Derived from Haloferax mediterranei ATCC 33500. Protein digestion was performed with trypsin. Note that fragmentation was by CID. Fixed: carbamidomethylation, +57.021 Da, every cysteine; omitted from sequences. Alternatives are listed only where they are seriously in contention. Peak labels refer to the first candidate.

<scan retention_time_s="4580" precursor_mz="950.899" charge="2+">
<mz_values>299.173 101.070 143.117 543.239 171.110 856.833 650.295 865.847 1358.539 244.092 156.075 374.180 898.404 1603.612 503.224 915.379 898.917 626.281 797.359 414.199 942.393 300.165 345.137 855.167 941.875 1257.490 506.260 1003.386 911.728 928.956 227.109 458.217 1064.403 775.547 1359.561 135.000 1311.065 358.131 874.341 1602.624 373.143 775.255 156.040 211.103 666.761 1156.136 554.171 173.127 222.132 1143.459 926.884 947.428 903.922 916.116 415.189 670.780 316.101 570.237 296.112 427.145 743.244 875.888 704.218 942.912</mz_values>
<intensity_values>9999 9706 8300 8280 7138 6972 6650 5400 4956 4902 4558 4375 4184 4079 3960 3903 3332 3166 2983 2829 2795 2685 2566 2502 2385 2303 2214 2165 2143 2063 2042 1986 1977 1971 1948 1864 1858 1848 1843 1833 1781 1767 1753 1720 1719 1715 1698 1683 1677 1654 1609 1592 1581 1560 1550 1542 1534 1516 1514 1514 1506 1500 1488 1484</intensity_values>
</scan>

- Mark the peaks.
  Imm-Q: 101.070
a2+: 143.117
y1+: 156.075
b2+: 171.110
QD internal: 244.092
b3+: 299.173
y3+: 374.180
b4+: 414.199
y4+: 503.224
b5+: 543.239
b6-H2O+: 626.281
y5+: 650.295
y11-H2O++: 670.780
y6+: 797.359
y14-H2O++: 856.833
y14++: 865.847
b8+: 874.341
y7+: 898.404
y15++: 915.379
prec-H2O++: 941.875
prec-NH3++: 942.393
b9+: 1003.386
y10+: 1257.490
y11+: 1358.539
y13+: 1602.624

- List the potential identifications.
  AVQDETDDETFFEFAH
Assignment confidence: 0.99
Could also be: none close

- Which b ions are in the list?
  b2, b3, b4, b5, b8 and b9.

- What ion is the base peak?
  m/z 299.173 corresponds to b3+, i.e. the first 3 residues (AVQ), charge 1+.

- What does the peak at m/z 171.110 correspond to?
  m/z 171.110 is assigned as b2+, that is, the first 2 residues (AV), charge 1+.